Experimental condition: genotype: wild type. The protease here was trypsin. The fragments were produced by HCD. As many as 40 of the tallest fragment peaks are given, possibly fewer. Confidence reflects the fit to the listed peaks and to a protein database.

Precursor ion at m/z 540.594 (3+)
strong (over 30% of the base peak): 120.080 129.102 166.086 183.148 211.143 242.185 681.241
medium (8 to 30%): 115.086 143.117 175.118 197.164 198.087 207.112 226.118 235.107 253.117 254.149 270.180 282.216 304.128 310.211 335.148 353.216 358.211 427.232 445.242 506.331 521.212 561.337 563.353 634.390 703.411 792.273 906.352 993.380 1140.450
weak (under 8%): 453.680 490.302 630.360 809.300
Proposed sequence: [Carbamidomethyl]-VIPLFSPQC[Carbamidomethyl]GEC[Carbamidomethyl]R
Confidence: moderate, 65%
Also possible: something unlisted [very weak, 35%]
Observed mass: 1618.760 Da
Fragment matches: 120.080 imm. F; 129.102 a1; 175.118 y1; 183.148 internal-IP-CO; 207.112 internal-FS-CO; 211.143 internal-IP; 226.118 internal-PQ; 235.107 internal-FS; 242.185 a2; 270.180 b2; 335.148 y2; 358.211 internal-PLF; 445.242 internal-PLFS; 453.680 y7 2+; 521.212 y4; 681.241 y5; 792.273 y6-NH3; 809.300 y6; 906.352 y7; 993.380 y8; 1140.450 y9